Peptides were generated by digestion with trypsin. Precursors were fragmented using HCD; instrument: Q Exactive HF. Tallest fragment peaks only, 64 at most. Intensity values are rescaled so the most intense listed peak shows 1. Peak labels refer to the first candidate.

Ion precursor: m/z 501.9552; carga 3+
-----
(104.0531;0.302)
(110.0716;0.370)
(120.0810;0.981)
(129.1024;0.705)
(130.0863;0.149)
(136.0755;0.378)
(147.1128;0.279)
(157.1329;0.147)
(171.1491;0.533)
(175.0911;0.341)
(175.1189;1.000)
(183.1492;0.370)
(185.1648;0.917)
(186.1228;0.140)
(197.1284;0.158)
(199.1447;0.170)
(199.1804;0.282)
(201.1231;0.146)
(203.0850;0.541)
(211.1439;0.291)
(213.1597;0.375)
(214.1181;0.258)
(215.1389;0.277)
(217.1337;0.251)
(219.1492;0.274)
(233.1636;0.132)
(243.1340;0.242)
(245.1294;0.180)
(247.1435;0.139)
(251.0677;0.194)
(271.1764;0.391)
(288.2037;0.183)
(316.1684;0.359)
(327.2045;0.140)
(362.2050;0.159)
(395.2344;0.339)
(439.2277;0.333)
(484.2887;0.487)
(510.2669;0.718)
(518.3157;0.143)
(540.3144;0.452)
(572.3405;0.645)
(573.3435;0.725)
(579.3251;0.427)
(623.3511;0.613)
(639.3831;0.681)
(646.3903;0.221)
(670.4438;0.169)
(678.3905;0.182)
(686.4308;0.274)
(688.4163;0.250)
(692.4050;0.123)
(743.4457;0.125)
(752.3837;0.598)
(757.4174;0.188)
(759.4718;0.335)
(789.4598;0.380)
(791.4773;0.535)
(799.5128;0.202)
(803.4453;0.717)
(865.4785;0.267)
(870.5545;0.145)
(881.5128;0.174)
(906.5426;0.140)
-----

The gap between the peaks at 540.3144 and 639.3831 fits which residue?
For a gap of 99.0687, the match is valine (V), with residue mass 99.0684.

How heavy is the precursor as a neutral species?
By the relation M = (m/z − 1.00728) × 3, M is 1502.844 Da.

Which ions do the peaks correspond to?
- 175.1189: y1+ +R
- 439.2277: y3+ +TY
- 510.2669: y4+ +A
- 623.3511: y5+ +L
- 865.4785: y7+ +LE
- 214.1181: b5++
- 540.3144: b6+ +I
- 639.3831: b7+ +V
- 881.5128: b9+ +LE
- 136.0755: Imm-Y

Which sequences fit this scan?
SGKGPIVLELATYR
Confidence: firm, 99%